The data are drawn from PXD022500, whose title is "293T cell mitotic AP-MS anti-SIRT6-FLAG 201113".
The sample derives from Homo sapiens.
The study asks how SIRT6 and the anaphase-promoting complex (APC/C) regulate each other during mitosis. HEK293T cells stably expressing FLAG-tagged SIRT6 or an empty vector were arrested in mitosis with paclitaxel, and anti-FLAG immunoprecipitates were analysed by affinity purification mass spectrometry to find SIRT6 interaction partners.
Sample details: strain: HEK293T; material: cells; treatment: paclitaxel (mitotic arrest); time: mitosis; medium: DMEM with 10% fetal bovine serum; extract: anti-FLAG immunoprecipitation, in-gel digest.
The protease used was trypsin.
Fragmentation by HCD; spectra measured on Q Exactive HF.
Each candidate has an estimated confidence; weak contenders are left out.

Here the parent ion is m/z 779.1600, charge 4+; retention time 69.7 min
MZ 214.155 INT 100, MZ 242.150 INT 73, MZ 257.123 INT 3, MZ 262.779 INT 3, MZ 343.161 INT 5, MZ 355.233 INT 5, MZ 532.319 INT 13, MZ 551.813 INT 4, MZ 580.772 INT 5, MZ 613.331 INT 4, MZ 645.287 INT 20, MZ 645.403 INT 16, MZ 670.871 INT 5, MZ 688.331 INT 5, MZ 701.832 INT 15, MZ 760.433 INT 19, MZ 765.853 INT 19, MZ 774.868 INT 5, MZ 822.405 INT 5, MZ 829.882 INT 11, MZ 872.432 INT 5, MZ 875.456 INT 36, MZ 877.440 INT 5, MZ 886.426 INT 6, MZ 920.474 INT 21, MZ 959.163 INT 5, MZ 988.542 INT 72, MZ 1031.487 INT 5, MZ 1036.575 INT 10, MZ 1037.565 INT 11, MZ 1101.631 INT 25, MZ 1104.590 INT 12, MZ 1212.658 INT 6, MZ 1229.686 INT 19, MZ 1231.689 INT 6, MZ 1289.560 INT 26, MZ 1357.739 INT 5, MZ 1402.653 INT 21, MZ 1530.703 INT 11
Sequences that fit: {"[+57.0215]-ALIPSLEGRFEDEELQQILDDIQTKR": 0.35}
Precursor neutral mass: 3112.611 Da
What each peak is: {"214.155": "a2", "242.150": "b2", "988.542": "y8", "875.456": "y7", "1101.631": "y9", "920.474": "y23(3+)", "1229.686": "y10", "760.433": "y6", "645.403": "y5", "532.319": "y4", "1212.658": "y10-NH3", "822.405": "b14(2+)", "355.233": "b3", "670.871": "y11-NH3(2+)", "1357.739": "y11", "257.123": "internal-QQ"}